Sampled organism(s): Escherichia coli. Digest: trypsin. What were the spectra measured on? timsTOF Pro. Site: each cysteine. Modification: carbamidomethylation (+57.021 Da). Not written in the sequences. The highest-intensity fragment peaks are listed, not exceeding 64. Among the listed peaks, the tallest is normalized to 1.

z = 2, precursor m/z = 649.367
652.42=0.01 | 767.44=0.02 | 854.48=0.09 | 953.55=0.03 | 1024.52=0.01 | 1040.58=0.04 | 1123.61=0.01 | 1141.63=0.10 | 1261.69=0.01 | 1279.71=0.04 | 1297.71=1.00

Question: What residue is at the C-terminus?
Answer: Arginine, R.

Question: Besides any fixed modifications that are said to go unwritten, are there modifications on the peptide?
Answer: None to report.

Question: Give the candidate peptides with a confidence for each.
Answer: GVTSVSDKLHVR (prob. 99%)

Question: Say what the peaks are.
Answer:
y5 652.42
y6 767.44
y7 854.48
y8 953.55
y9 1040.58
b11 1123.61
y10 1141.63
parent 1297.71